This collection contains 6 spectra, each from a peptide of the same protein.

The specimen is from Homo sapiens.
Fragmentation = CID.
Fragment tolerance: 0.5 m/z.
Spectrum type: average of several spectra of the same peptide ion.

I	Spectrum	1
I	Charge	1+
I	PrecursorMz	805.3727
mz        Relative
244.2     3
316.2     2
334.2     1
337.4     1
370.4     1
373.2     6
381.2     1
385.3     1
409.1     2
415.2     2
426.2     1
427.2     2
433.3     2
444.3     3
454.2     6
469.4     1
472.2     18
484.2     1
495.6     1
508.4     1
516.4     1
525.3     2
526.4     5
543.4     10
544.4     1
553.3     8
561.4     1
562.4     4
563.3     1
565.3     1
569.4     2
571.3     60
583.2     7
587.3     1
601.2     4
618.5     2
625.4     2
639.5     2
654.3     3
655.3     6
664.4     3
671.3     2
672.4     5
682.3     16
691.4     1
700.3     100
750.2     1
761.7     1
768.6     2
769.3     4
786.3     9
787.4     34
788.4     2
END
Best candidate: GWEVVES (prob. 99%)
Explained peaks: b6 (700.3) | b5 (571.3) | prec-H2O (787.4) | b4 (472.2) | b6-H2O (682.3) | a5 (543.4) | b5-H2O (553.3)

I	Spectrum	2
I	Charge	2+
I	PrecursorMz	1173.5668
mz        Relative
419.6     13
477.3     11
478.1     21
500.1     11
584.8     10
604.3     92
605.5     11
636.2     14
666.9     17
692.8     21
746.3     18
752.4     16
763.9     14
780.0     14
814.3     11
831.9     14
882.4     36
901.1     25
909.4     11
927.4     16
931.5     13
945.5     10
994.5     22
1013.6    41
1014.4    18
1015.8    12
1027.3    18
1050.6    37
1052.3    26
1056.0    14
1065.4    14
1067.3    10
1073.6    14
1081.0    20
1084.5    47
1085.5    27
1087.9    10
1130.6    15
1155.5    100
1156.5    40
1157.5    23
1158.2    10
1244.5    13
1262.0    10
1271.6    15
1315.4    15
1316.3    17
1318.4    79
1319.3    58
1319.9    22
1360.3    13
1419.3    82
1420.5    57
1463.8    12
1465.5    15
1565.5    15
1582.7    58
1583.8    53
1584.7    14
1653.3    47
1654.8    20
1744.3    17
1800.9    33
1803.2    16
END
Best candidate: VFIGEFAYTYAAMYDKGPFR (prob. 99%)
Explained peaks: y10 (1155.5) | y5 (604.3) | y12 (1419.3) | y11 (1318.4) | y11 iso1 (1319.3) | y13 (1582.7) | y12 iso1 (1420.5) | y13 iso1 (1583.8) | y9 (1084.5) | y8 (1013.6) | y10 iso1 (1156.5) | y18^2 (1050.6) | y7 (882.4) | y15 (1800.9) | y9 iso1 (1085.5) | y15^2 (901.1) | b7-H2O (746.3) | y8 iso1 (1014.4) | b8 (927.4) | b11-H2O (1244.5) | b8-H2O (909.4)

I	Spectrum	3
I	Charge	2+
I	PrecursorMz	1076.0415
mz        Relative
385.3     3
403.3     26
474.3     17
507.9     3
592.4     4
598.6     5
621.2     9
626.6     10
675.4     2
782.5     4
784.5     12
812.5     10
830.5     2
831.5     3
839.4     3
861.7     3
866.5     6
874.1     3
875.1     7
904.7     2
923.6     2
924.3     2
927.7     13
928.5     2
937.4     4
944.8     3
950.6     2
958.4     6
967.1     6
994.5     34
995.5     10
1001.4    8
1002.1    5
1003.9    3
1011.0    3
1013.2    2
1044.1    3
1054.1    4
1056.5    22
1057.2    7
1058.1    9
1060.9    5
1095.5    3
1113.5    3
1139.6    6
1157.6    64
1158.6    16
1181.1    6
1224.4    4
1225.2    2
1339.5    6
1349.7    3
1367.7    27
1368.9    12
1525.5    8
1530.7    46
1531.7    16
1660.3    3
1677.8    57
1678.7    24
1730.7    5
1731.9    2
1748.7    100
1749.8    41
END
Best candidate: RLENIWDETPLYFAPSSL (prob. 99%)
Explained peaks: b14 (1748.7) | b9 (1157.6) | b13 (1677.8) | b12 (1530.7) | b14 iso1 (1749.8) | y9 (994.5) | b11 (1367.7) | y4 (403.3) | b13 iso1 (1678.7) | b8 (1056.5) | y5 (474.3) | b9 iso1 (1158.6) | b12 iso1 (1531.7) | b7 (927.7) | y7 or a6 (784.5) | b6 (812.5) | y9 iso1 (995.5) | b5 (626.6) | y6 (621.2) | b9-H2O (1139.6) | y12 (1339.5) | y10 (1095.5) | b11-H2O (1349.7) | y4-H2O (385.3)

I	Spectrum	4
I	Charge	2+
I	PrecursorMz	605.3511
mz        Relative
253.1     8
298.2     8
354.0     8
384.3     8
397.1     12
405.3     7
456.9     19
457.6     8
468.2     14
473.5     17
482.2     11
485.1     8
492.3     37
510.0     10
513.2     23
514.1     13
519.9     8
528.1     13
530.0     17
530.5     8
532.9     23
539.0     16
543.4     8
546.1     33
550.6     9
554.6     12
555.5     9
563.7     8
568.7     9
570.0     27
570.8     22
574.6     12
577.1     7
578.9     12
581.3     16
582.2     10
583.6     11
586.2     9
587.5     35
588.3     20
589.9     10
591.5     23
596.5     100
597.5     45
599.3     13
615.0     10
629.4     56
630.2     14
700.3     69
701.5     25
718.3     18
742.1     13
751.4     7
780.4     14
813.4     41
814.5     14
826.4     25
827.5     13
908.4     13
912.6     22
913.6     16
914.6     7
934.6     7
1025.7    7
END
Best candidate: ALIVLAHSERT (prob. 99%)
Explained peaks: prec-H2O^2 (596.5) | y6 (700.3) | y5 (629.4) | y7 (813.4) | y4 (492.3) | b10^2 (546.1) | y10^2 (570.0) | y8 (912.6) | y8^2 (456.9) | b7 (718.3) | y8 iso1 (913.6) | b6 (581.3) | y7 iso1 (814.5) | b4 (397.1) | b3 (298.2) | y9 (1025.7) | b9 (934.6) | y3 (405.3)

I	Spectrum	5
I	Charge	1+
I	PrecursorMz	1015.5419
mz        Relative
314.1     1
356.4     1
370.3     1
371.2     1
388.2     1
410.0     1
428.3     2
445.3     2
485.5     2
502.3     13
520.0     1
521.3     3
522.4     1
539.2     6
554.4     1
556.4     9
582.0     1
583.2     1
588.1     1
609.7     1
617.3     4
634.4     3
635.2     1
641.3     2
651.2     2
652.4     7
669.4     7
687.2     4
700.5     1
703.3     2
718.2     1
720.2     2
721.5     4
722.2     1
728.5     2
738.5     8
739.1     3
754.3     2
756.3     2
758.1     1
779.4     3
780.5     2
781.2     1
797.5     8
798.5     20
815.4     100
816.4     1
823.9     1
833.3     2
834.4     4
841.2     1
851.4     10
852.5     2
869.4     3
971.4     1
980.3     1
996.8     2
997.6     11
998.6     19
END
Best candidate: SIPTDNQIK (prob. 99%)
Explained peaks: y7 (815.4) | y7-NH3 (798.5) | prec-NH3 (998.6) | y4 (502.3) | prec-H2O (997.6) | b8-H2O (851.4) | y5 (617.3) | b8-H2O iso1 (852.5) | y7 iso1 (816.4)

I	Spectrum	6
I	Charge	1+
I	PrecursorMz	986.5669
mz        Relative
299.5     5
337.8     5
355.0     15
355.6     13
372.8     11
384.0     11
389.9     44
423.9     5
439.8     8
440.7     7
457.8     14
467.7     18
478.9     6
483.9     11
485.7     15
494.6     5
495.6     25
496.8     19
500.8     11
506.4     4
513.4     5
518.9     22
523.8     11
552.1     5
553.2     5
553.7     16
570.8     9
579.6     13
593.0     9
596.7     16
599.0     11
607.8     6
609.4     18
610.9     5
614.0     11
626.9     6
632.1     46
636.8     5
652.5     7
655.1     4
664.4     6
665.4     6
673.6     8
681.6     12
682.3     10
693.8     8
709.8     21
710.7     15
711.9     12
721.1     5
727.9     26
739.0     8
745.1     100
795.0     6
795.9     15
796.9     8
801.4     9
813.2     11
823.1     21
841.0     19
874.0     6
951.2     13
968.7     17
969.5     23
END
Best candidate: IQILEGWK (prob. 98%)
Explained peaks: y6 (745.1) | y5 (632.1) | y3 (389.9) | y4 (518.9) | b3 (355.0) | y5-H2O (614.0)

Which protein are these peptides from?
NAD(P)H dehydrogenase [quinone] 1 (NQO1, P15559).

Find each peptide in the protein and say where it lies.
ALIVLAHSERT (6-16), GWEVVES (34-40), VFIGEFAYTYAAMYDKGPFR (120-139), IQILEGWK (202-209), RLENIWDETPLYFAPSSL (211-228), SIPTDNQIK (263-271).

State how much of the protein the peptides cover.
They cover 73 of 274 residues (27%).